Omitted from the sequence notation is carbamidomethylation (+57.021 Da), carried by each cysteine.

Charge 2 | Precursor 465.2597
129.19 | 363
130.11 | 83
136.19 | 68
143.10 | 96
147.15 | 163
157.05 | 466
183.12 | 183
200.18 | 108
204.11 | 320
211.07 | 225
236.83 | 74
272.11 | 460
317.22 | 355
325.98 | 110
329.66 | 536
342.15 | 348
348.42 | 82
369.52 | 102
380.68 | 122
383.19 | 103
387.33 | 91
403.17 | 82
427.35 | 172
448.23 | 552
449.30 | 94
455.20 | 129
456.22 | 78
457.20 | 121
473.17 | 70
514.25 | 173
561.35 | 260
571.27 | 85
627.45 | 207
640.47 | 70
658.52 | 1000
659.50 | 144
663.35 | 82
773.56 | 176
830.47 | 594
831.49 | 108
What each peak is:
y1 +K: 147.15
y2 +G: 204.11
y3 +I: 317.22
y4 +M: 448.23
y5 +I: 561.35
y6 +P: 658.52
y6++: 329.66
y7 +D: 773.56
y7++: 387.33
y8 +G: 830.47
b2 +VG: 157.05
b3 +D: 272.11
y6-H2O: 640.47
a2: 129.19
y4 M+1: 449.30
y6 M+1: 659.50
y8 M+1: 831.49
Plausible peptides:
* VGDPIMIGK: secure
Precursor mass error: -0.4 ppm; Cleavages seen: 8 of 8; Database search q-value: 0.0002; Protein match: Ferredoxin--NADP reductase (fpr, A0A1S1P015); Order not fixed by the main ion series: none

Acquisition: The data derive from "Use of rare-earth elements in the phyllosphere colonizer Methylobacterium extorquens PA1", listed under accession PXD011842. This one is from Methylorubrum extorquens PA1. Sample details: strain: PA1; material: bacterial cells. Enzyme used for proteolysis: trypsin. Run on Orbitrap Fusion, fragmented with HCD. Low-resolution MS/MS; allow 0.5 m/z on fragment masses.